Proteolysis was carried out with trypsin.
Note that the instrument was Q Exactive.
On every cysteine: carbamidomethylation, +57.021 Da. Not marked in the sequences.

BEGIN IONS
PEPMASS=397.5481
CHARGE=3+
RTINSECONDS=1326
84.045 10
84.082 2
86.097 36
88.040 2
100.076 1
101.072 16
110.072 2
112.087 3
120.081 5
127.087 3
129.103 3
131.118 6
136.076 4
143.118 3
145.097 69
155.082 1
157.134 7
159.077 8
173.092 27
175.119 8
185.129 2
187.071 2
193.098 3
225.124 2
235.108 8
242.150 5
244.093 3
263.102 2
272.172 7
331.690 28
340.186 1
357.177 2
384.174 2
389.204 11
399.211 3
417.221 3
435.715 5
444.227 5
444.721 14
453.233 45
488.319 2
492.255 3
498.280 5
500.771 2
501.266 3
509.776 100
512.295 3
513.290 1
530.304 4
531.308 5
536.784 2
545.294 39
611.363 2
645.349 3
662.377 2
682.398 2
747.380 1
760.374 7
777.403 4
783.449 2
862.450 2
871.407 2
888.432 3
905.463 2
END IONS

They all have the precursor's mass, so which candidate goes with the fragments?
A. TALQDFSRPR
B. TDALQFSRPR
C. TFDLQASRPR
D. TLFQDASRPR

It is A, TALQDFSRPR. Matched fragment ions of the b and y series: 11 for A, 5 for B, 3 for C and 3 for D.

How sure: high
Ion assignments:
175.119  y1
272.172  y2
662.377  y5
331.690  y5(2+)
777.403  y6
389.204  y6(2+)
905.463  y7
453.233  y7(2+)
509.776  y8(2+)
340.186  y8(3+)
545.294  y9(2+)
173.092  b2
498.280  y4-17
645.349  y5-17
760.374  y6-17
888.432  y7-17
444.227  y7-18(2+)
444.721  y7-17(2+)
500.771  y8-18(2+)
501.266  y8-17(2+)
536.784  y9-17(2+)
155.082  b2-18
145.097  a2
157.134  int AL-28
185.129  int AL
235.108  int FS
242.150  int LQ
263.102  int DF
357.177  int LQD
84.045  imm Q-17
86.097  imm L/I
88.040  imm D
101.072  imm Q
112.087  imm R-17
120.081  imm F
Further peaks fit a co-eluting peptide: DAGYTAVISHR (3+), giving b2 187.071, b3 244.093, y3 399.211, y4 512.295, y5 611.363, y6 682.398, y7 783.449